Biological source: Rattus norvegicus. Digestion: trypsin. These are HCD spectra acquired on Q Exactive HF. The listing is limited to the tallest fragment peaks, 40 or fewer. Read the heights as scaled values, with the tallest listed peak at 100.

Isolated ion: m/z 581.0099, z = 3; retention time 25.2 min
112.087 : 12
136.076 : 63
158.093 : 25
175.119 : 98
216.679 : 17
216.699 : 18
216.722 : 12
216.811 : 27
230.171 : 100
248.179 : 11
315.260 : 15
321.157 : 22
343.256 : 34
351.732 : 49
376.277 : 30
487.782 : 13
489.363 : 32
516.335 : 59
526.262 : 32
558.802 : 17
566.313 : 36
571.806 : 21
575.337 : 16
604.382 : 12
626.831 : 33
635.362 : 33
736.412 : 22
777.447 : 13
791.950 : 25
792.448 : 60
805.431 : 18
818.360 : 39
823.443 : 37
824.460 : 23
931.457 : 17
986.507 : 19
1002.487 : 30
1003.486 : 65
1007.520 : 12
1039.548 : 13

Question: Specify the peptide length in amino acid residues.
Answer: Residue count: 9.

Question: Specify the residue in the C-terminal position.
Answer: Lysine, written K.

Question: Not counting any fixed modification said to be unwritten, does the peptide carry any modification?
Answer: Yes, specifically a TMT 6/10/11-plex tag on the N-terminus, a TMT 6/10/11-plex tag on K1 and a TMT 6/10/11-plex tag on K9.

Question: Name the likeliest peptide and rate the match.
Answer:
- (+229.16)-K(+229.16)DNTGYDLK(+229.16) (99%)

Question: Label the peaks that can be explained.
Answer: immonium Y at 136.076 | cleaved tag at 230.171 | b2^2+ at 351.732 | y1 at 376.277 | b5^2+ at 487.782 | y2 at 489.363 | precursor-NH3^3+ at 575.337 | y3 at 604.382 | b7^2+ at 626.831 | y5 at 824.460 | y7 at 1039.548

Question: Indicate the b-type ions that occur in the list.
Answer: b2, b5 and b7.